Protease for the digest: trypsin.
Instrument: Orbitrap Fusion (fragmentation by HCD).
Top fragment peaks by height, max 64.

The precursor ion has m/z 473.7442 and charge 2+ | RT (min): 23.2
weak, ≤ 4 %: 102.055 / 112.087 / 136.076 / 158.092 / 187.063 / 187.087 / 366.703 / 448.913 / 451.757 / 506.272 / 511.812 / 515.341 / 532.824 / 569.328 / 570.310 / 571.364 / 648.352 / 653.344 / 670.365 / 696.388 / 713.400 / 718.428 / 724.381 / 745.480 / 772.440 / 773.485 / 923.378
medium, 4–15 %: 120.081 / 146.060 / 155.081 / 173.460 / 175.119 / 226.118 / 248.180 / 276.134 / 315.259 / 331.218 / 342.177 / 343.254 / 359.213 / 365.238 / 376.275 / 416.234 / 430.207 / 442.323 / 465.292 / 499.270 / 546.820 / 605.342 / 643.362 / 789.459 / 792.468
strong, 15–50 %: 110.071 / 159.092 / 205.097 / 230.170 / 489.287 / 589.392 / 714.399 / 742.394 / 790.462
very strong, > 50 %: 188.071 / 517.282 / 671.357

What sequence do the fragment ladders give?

Given a precursor m/z of 473.7442 and a charge of 2+, the neutral mass equals 945.474 Da.

Reading the y ions from the C-terminus, with water plus a proton (19.018) as the start:
y1 205.097: +186.079 = W
y2 276.134: +71.037 = A
y4 430.207: +154.073 = a gap, perhaps G + P
Subtract the last y ion from the whole peptide (MH+): 516.27 = a gap, perhaps T + W, after taking off the terminal +229.16

Take a proton (1.007) as the start and read the b series from the N-terminus:
b1 359.213: +358.206 = E with the terminal +229.16
b2 416.234: +57.021 = G
b3 517.282: +101.048 = T
b5 671.357: +154.075 = a gap, perhaps G + P
b6 742.394: +71.037 = A
Taking water and the last b ion from MH+ leaves 186.08 = W

These steps get as far as (tmt)-EGT<154.075>AW, leaving the gaps open.

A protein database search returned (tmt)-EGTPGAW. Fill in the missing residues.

154.075 = PG (calculated 154.074)
Calculated mass 945.476 Da; observed 945.474 Da.

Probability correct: 98%
Peaks accounted for:
102.055 → imm. E
159.092 → imm. W
187.087 → y1-H2O
205.097 → y1
226.118 → internal PGA
230.170 → cleaved tag
276.134 → y2
331.218 → a1
359.213 → b1
416.234 → b2
430.207 → y4
489.287 → a3
499.270 → b3-H2O
517.282 → b3
643.362 → a5
653.344 → b5-H2O
671.357 → b5
714.399 → a6
724.381 → b6-H2O
742.394 → b6